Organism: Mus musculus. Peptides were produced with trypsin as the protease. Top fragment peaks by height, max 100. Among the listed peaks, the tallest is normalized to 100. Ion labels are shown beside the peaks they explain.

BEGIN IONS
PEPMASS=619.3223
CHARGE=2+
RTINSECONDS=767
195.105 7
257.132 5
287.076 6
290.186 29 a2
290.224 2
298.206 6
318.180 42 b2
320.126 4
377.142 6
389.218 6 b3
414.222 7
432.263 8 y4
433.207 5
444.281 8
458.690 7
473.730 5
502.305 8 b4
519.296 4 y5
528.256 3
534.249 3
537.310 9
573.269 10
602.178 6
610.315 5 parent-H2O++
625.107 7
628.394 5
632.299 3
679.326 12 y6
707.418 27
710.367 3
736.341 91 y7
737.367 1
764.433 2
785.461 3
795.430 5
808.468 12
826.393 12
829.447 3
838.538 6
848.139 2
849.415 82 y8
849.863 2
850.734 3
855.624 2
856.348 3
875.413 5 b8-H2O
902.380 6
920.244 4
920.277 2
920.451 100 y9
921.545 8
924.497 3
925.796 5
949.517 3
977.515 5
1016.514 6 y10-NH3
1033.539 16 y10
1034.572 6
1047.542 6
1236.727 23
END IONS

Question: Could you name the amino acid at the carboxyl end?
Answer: It is arginine (R).

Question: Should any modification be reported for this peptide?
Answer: Yes, it is modified: carbamidomethylation on the N-terminus and carbamidomethylation on C6.

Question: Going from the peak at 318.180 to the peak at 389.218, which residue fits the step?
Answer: The spacing comes out at 71.038. That corresponds to alanine (A), residue mass 71.037.

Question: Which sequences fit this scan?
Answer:
1. [+57.0215]-FLALGC[+57.0215]SSLGR (confidence 85%)
2. none of these (confidence 15%)

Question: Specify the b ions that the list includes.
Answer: b2, b3 and b4.

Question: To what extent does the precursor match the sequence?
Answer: With a calculated m/z of 619.3215, the error comes to +1.3 ppm.

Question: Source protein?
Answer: Ropporin-1-like protein (Ropn1l, Q9EQ00), residues 129 to 139.

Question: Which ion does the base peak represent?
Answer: m/z 920.451: y9, the last 9 residues (ALGCSSLGR), charge 1+.